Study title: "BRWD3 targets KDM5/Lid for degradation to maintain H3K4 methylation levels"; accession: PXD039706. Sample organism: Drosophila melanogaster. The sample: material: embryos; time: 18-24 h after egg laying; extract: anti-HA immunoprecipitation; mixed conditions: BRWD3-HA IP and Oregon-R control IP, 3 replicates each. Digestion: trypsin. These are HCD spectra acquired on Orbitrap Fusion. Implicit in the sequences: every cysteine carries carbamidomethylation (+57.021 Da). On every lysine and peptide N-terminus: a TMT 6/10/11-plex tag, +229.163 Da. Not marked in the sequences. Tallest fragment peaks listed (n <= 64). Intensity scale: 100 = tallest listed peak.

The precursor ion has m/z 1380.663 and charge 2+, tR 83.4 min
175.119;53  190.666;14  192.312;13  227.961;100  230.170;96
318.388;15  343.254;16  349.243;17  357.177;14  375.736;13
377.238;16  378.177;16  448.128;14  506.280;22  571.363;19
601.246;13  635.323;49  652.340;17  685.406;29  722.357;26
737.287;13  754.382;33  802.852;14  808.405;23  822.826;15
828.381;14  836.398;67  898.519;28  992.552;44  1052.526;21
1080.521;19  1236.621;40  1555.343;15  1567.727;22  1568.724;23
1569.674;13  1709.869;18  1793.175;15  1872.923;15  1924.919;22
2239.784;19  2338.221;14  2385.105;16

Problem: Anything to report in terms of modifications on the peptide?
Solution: No.

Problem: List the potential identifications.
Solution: FEESNPFISEDEDIQVASVGYR
Assignment confidence: 99%

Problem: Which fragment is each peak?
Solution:
175.119 → y1 +R
652.340 → y6
992.552 → y9 +IQV
1236.621 → y11 +ED
1567.727 → y14 +SED
1924.919 → y17 +PFI
377.238 → b1 +F
506.280 → b2 +E
635.323 → b3 +E
722.357 → b4 +S
836.398 → b5 +N
1080.521 → b7 +PF
378.177 → y3-NH3
349.243 → a1
808.405 → a5
1052.526 → a7
357.177 → int. DIQ
230.170 → intact tag
1568.724 → y14 13C